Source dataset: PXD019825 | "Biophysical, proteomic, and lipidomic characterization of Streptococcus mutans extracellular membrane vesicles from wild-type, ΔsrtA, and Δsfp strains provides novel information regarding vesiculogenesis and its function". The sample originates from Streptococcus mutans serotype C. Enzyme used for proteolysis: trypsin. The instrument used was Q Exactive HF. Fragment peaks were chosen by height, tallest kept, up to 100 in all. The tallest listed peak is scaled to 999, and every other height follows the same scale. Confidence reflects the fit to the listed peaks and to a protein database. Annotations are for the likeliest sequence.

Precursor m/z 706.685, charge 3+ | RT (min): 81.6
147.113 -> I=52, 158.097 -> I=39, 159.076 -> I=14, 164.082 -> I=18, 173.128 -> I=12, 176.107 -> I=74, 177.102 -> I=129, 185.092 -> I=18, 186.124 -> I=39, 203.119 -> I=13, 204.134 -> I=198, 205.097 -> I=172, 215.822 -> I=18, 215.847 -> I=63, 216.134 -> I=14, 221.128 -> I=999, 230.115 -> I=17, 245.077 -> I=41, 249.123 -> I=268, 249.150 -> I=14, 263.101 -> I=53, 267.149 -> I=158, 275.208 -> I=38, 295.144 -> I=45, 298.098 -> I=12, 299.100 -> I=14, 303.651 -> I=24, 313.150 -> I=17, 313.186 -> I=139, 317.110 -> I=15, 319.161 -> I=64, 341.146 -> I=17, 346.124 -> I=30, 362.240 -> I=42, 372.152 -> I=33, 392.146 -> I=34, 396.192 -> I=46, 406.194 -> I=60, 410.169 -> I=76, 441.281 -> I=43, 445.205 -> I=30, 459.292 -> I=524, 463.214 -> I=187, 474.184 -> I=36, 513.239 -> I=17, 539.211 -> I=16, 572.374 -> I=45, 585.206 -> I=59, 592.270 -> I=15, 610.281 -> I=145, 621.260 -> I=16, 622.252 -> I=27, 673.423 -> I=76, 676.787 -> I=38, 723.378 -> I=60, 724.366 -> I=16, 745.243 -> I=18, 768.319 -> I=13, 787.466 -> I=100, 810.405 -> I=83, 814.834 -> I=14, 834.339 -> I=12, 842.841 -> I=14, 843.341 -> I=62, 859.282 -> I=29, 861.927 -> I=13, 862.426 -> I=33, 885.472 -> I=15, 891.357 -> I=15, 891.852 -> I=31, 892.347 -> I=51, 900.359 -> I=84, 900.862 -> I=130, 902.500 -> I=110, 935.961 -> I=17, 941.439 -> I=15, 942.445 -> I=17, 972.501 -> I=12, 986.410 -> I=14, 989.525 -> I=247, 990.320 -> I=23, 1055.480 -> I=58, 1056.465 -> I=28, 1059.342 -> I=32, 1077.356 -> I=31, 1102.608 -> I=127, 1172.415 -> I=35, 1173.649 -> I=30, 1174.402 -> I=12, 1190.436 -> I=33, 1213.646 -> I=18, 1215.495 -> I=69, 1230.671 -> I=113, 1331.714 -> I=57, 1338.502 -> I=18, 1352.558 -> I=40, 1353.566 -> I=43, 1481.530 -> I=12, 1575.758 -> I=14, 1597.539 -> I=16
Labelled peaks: 147.113 = y1; 275.208 = y2; 362.240 = y3; 459.292 = y4; 572.374 = y5; 673.423 = y6; 787.466 = y7; 902.500 = y8; 989.525 = y9; 1102.608 = y10; 1173.649 = y11; 1230.671 = y12; 1331.714 = y13; 861.927 = y16++; 249.123 = b2; 396.192 = b3; 441.281 = y4-H2O; 885.472 = y8-NH3; 972.501 = y9-NH3; 1213.646 = y12-NH3; 221.128 = a2; 159.076 = int TG; 185.092 = int PS; 216.134 = int SK; 230.115 = int TGA; 245.077 = int DE; 263.101 = int FD; 267.149 = int FF-CO; 295.144 = int FF; 299.100 = int SN[Deamidated]N-H2O; 313.186 = int PSK; 317.110 = int SN[Deamidated]N; 346.124 = int DET; 392.146 = int FDE; 410.169 = int FFD; 539.211 = int FFDE
Possible sequences:
1. TFFFDETGALSN[Deamidated]NTLPSKK 0.90
2. TFFFDETGALSNN[Deamidated]TLPSKK 0.05
The fragments leave the site open.
Modified residues: deamidation on N12; Formula: C96H144N22O32; Theoretical neutral mass: 2117.0317 Da; Explained intensity: 57%; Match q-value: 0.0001; Order taken from the database: T1-F2, F4-E6